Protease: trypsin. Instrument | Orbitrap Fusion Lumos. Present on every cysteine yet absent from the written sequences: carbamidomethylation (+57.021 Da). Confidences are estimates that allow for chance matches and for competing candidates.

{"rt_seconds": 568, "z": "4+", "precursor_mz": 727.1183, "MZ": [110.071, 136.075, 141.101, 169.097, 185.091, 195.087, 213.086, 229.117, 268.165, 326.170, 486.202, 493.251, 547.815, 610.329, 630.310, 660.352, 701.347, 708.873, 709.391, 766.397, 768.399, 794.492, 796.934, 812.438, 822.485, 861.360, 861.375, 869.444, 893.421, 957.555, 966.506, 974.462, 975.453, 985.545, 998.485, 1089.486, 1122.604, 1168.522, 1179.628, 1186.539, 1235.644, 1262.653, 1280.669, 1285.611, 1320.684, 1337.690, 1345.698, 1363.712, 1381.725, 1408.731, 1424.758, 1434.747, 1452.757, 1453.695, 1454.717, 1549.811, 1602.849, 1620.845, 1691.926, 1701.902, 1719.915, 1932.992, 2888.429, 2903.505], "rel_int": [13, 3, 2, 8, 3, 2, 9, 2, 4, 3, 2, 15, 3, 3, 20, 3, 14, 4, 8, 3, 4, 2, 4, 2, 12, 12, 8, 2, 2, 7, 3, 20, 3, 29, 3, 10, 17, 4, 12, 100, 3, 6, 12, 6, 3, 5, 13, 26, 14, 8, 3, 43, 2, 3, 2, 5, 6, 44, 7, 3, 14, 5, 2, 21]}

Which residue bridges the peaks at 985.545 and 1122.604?
That is a gap of 137.059, so it matches histidine (H) (residue mass 137.059).

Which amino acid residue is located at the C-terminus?
Arginine (R).

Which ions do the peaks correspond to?
* 493.25 = y4
* 630.31 = y5
* 701.35 = y6
* 861.38 = y7
* 974.46 = y8
* 1089.49 = y9
* 1186.54 = y10
* 1285.61 = y11
* 1453.70 = y13
* 610.33 = b5
* 822.49 = b7
* 985.55 = b8
* 1122.60 = b9
* 1179.63 = b10
* 1280.67 = b11
* 1381.73 = b12
* 1452.76 = b13
* 1549.81 = b14
* 1620.85 = b15
* 1719.92 = b16
* 966.51 = b18²⁺
* 1168.52 = y10-H2O
* 1262.65 = b11-H2O
* 1363.71 = b12-H2O
* 1434.75 = b13-H2O
* 766.40 = b14-H2O²⁺
* 1602.85 = b15-H2O
* 1701.90 = b16-H2O
* 794.49 = a7
* 957.56 = a8
* 1424.76 = a13
* 1691.93 = a16
* 141.10 = int(AP-CO)
* 169.10 = int(AP)
* 185.09 = int(PD-CO)
* 195.09 = int(HG)
* 213.09 = int(PD)
* 229.12 = int(VE)
* 268.17 = int(PAV)
* 326.17 = int(PVE)
* 486.20 = int(PDIC)
* 110.07 = Imm-H
* 136.08 = Imm-Y

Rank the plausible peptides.
RPVEQVLYHGTTAPAVPDICAHGFNR (0.99)

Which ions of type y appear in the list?
y4, y5, y6, y7, y8, y9, y10, y11 and y13.

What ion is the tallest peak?
The peak at m/z 1186.539 belongs to y10, i.e. the last 10 residues (PDICAHGFNR), charge 1+.